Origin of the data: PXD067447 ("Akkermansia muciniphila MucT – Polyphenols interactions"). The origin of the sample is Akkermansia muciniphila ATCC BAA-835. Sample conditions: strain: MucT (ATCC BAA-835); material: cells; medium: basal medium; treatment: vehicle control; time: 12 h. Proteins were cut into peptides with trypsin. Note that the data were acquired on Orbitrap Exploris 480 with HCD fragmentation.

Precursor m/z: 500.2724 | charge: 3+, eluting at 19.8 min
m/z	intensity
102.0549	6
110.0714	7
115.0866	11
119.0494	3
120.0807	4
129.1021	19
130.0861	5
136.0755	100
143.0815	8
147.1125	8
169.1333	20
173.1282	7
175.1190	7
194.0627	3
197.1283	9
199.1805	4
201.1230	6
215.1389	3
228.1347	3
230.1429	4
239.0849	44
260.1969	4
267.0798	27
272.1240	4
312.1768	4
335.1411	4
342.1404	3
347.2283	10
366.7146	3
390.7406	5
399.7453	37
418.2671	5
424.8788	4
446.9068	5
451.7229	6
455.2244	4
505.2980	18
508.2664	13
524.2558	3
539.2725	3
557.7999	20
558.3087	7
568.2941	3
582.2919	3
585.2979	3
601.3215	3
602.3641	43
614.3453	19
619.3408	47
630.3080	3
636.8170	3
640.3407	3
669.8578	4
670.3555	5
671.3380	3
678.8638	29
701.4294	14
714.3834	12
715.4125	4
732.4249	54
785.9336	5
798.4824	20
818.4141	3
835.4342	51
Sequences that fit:
1) AAELVLHYPC(pam)RR (prob. 0.70)
Fragment ions: y1 = 175.1190, y6^2 = 451.7229, y7^2 = 508.2664, y8^2 = 557.7999, y9^2 = 614.3453, y10^2 = 678.8638, y11^2 = 714.3834, b2 = 143.0815, b3 = 272.1240, y4-NH3 = 585.2979, y10-H2O^2 = 669.8578, y10-NH3^2 = 670.3555, a2 = 115.0866, imm(E) = 102.0549, imm(H) = 110.0714, imm(Y) = 136.0755